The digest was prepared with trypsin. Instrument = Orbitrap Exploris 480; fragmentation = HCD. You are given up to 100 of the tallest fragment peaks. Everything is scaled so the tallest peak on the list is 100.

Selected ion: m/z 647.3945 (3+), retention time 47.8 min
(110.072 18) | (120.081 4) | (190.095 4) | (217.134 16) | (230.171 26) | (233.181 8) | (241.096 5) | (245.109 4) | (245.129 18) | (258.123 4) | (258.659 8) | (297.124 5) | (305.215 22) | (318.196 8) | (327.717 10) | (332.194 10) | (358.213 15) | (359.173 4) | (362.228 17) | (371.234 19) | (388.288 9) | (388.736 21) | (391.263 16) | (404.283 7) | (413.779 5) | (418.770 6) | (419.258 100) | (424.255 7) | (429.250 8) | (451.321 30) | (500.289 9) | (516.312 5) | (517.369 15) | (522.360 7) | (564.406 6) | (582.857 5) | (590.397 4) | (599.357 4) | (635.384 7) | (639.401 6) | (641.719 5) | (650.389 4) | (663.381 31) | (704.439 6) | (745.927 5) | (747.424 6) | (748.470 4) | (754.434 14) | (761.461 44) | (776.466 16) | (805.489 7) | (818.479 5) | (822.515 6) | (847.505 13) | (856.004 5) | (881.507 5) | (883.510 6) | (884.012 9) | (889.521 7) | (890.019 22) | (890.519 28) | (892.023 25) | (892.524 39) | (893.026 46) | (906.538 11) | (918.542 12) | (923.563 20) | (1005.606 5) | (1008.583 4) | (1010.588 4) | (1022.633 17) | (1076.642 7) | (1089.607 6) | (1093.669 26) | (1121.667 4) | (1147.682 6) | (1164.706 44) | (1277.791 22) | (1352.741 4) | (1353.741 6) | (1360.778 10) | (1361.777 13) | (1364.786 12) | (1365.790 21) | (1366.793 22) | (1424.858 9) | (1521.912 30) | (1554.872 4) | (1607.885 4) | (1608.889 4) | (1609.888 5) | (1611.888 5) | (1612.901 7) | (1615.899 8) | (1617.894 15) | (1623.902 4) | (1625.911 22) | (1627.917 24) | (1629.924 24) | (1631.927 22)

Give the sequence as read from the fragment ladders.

The precursor has m/z 647.3945 and charge 3+, which gives a neutral mass of 1939.162 Da.

The y ladder begins at 19.018 (water plus a proton) and is read from the C-terminus:
y1 451.321: +432.303 = K(+304.21)
y ion 822.515: +371.194 = a gap, left open
y ion 923.563: +101.048 = T
y ion 1022.633: +99.070 = V
y ion 1093.669: +71.036 = A
y ion 1164.706: +71.037 = A
y ion 1277.791: +113.085 = L/I
y ion 1424.858: +147.067 = F
y ion 1521.912: +97.054 = P
From the last y ion up to MH+: 418.26 = N with the terminal +304.21

Beginning at a proton (1.007), read the b ions from the N-terminus:
b1 419.258: +418.251 = N with the terminal +304.21
b2 516.312: +97.054 = P
b3 663.381: +147.069 = F
b4 776.466: +113.085 = L/I
b5 847.505: +71.039 = A
b6 918.542: +71.037 = A

What the steps support is [+304.2071]-NPFLAAVT[371.194 Da]K[+304.2071]; they leave the rest open. I and L are not distinguished.

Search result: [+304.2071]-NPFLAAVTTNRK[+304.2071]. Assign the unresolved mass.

371.194 Da is TNR, whose residues add up to 371.192.
The whole peptide comes to 1939.150 Da, against 1939.162 measured.

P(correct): 0.99
Peak identities:
451.321	y1
822.515	y4
923.563	y5
1022.633	y6
1093.669	y7
1164.706	y8
582.857	y8^2
1277.791	y9
639.401	y9^2
1424.858	y10
1521.912	y11
761.461	y11^2
419.258	b1
516.312	b2
663.381	b3
776.466	b4
847.505	b5
918.542	b6
590.397	y2-NH3
704.439	y3-NH3
805.489	y4-NH3
906.538	y5-NH3
1005.606	y6-NH3
1076.642	y7-NH3
1147.682	y8-NH3
391.263	a1
635.384	a3
748.470	a4
641.719	parent-NH3^3
358.213	int. PFL
429.250	int. PFLA
500.289	int. PFLAA
599.357	int. PFLAAV
120.081	immonium F
305.215	tag ion